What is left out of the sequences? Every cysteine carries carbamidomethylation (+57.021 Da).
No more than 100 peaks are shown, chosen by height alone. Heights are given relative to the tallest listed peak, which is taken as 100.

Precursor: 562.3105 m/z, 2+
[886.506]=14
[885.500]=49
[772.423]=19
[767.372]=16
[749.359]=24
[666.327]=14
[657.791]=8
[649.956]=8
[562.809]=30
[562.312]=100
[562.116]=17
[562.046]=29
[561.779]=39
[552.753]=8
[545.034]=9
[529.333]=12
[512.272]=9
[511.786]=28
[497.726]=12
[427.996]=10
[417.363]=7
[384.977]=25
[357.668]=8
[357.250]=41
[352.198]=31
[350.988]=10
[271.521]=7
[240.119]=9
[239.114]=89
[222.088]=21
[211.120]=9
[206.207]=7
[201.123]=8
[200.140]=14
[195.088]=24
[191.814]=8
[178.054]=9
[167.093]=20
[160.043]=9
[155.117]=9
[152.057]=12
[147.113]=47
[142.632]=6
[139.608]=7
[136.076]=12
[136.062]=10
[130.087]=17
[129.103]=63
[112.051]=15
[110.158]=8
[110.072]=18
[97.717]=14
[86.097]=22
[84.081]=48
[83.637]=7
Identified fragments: 147.113 y1 +K, 357.250 y3 +PI, 529.333 y5 +AT, 772.423 y7 +QD, 885.500 y8 +L, 511.786 y9²⁺ +H, 239.114 b2 +TH, 352.198 b3 +L, 666.327 b6 +QDA, 767.372 b7 +T, 129.103 y1-H2O, 130.087 y1-NH3, 749.359 b7-H2O, 211.120 a2, 562.312 p²⁺, 84.081 immonium K-NH3, 86.097 immonium L/I, 110.072 immonium H, 240.119 b2+i, 562.809 p²⁺+i, 886.506 y8+i
Possible peptides:
- THLQDATPIK - firm
PTMs: none
Calculated monoisotopic mass: 1122.6033 Da
Precursor error: +2.8 ppm
Share of listed intensity explained: 62%
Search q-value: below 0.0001
Source protein: Fumarate hydratase class II (fumC, P64172)
Taxon: Staphylococcus aureus
Precursor neutral mass: 1122.606 Da

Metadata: The material is from Staphylococcus aureus. Conditions of this sample: material: cytoplasmic proteins; method: label-free nanoLC-MS/MS. The protease here was trypsin.